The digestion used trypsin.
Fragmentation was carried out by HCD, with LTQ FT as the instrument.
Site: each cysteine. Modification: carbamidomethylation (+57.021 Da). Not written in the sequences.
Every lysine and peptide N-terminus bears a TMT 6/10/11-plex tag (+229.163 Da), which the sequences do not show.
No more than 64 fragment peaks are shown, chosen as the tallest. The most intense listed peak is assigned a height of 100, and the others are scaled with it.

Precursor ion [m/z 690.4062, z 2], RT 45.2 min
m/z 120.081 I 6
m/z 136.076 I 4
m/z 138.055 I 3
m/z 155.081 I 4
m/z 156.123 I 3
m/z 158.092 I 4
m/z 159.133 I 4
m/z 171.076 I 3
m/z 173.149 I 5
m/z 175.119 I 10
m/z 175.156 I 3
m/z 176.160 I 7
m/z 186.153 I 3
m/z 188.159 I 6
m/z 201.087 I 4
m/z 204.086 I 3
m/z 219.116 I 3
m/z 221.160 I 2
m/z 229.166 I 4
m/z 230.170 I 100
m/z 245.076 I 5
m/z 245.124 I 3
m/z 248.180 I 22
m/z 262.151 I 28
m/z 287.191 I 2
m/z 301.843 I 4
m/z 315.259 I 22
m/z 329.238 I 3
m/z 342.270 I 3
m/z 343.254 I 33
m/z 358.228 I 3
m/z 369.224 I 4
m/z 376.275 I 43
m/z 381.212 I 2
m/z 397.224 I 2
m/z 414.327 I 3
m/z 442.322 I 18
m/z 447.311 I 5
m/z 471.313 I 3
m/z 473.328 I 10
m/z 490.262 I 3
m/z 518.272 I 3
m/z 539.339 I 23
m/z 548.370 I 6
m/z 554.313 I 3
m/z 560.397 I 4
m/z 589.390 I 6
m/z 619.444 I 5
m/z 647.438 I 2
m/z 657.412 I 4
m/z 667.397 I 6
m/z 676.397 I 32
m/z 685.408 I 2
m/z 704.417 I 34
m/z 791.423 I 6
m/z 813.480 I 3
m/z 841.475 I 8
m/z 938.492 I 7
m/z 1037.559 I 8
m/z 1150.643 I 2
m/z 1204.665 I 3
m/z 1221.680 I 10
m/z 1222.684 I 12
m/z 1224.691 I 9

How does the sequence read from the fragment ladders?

Neutral precursor mass: 1378.798 Da, from m/z 690.4062 at charge 2+.

From a start of water plus a proton (19.018), the y ions read from the C-terminal end:
y1 376.275: +357.257 = K(+229.16)
y2 539.339: +163.064 = Y
y3 676.397: +137.058 = H
y4 791.423: +115.026 = D
y5 938.492: +147.069 = F
y6 1037.559: +99.067 = V
What is left from the last y ion to MH+: 342.25 = L/I with the terminal +229.16

b ladder as read from the N-terminus, with a proton (1.007) as the base:
b1 343.254: +342.247 = L/I with the terminal +229.16
b2 442.322: +99.068 = V
b3 589.390: +147.068 = F
b4 704.417: +115.027 = D
b5 841.475: +137.058 = H
From the end of the b ladder to the whole peptide (MH+, less water): 520.32 = possibly K(+229.16) + Y (order not shown)

It matches IVFDHYK, which is 1378.801 Da by calculation. These steps cannot tell L from I.

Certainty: 0.99
Annotated peaks:
120.08 → F immonium
136.08 → Y immonium
230.17 → cleaved tag
315.26 → a1
343.25 → b1
376.28 → y1
414.33 → a2
442.32 → b2
539.34 → y2
589.39 → b3
676.40 → y3
704.42 → b4
791.42 → y4
813.48 → a5
841.48 → b5
938.49 → y5
1037.56 → y6